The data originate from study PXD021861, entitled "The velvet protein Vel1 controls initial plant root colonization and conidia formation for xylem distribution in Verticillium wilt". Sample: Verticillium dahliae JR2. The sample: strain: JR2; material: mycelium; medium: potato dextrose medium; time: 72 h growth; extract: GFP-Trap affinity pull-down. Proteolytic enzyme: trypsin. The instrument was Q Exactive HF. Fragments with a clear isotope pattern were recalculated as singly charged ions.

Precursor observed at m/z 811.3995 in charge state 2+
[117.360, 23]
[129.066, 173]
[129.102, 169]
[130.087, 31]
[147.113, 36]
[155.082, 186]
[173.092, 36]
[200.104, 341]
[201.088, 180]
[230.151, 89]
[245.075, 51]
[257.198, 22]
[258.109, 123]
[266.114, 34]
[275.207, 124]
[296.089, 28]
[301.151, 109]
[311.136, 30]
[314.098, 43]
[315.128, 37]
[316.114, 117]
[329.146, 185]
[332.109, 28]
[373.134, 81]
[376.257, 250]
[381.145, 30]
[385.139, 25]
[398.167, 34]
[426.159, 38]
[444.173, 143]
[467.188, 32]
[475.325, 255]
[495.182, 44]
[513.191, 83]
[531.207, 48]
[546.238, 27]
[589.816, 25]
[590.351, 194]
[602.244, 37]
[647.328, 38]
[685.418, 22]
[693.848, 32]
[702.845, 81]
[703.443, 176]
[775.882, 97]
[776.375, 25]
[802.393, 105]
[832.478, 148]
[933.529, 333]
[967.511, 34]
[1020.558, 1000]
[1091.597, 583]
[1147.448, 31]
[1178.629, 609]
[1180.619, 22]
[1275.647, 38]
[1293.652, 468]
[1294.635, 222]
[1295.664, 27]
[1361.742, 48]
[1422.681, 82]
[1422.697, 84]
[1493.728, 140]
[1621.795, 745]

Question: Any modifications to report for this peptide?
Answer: No, nothing to report.

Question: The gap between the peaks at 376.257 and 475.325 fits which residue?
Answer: The two peaks differ by 99.068; this matches valine (V), residue mass 99.068.

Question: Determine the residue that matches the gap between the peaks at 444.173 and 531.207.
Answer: The spacing comes out at 87.034. That corresponds to serine (S), residue mass 87.032.

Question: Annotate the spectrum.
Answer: {"y1": 147.113, "y2": 275.207, "y3": 376.257, "y4": 475.325, "y5": 590.351, "y6": 703.443, "y7": 832.478, "y8": 933.529, "y9": 1020.558, "y10": 1091.597, "y11": 1178.629, "y11++": 589.816, "y12": 1293.652, "y12++": 647.328, "y13": 1422.697, "y14": 1493.728, "y15++": 775.882, "b2": 129.066, "b3": 200.104, "b4": 329.146, "b5": 444.173, "b6": 531.207, "b7": 602.244, "y1-H2O": 129.102, "y1-NH3": 130.087, "y2-H2O": 257.198, "y6-H2O": 685.418, "y12-H2O": 1275.647, "y13-H2O++": 702.845, "b4-H2O": 311.136, "b5-H2O": 426.159, "b6-H2O": 513.191, "a4": 301.151, "prec-H2O++": 802.393, "prec": 1621.795, "int(AE-CO)": 173.092, "int(AE)": 201.088, "int(TK)": 230.151, "int(ED)": 245.075, "int(GAE)": 258.109, "int(EDS-H2O)": 314.098, "int(AED)": 316.114, "int(EDS)": 332.109, "int(GAED)": 373.134}

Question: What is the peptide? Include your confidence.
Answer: {"AGAEDSASTELDVTKK": 0.99}

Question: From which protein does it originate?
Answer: Large ribosomal subunit protein uL3 (BJF96_g443, A0A2J8CI74), residues 289 to 304.

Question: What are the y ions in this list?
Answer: y1, y2, y3, y4, y5, y6, y7, y8, y9, y10, y11, y12, y13, y14 and y15.

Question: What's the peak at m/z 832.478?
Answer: The signal at m/z 832.478 corresponds to y7, namely the last 7 residues (ELDVTKK), charge 1+.

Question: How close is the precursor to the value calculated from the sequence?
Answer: Calculation gives m/z 811.3994, hence an error of +0.1 ppm.